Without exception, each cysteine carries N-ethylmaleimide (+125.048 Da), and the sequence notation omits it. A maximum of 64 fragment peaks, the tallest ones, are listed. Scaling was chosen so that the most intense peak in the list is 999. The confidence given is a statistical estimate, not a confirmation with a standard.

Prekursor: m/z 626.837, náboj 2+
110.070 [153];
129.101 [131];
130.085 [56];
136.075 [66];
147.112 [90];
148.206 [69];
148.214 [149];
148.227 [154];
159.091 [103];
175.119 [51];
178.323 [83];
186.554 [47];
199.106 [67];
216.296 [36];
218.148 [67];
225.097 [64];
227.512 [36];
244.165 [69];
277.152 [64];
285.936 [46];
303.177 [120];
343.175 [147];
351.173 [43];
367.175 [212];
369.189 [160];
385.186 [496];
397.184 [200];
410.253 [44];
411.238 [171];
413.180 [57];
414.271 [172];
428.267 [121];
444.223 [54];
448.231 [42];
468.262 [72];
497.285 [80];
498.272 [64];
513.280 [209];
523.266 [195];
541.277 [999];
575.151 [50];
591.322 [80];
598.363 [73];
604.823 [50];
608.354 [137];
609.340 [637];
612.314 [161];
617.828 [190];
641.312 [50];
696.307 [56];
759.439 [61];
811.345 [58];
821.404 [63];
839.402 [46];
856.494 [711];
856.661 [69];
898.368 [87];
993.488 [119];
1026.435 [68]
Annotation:
147.112 y1
414.271 y4
759.439 y7
856.494 y8
497.285 y9(2+)
591.322 y11(2+)
397.184 b4
641.312 b6
839.402 b8
993.488 b10
129.101 y1-H2O
130.085 y1-NH3
821.404 b8-H2O
369.189 a4
617.828 precursor-H2O(2+)
110.070 H immonium
Peptide candidates:
  ATSHPFPTPGIK - 0.99
PTMs: none; Chemical formula: C58H89N15O16; Theoretical neutral mass: 1251.6612 Da; Intensity explained: 29%; Neutral mass: 1251.659 Da; Termini: one end was not made by the enzyme; Stretches of unproven order: T2-S3, P7-T8, P9-G10

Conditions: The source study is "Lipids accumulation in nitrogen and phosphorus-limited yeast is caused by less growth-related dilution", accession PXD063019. The study's record names Yarrowia lipolytica and Rhodotorula toruloides. The digest was prepared with trypsin. MS2 fragmentation method: HCD.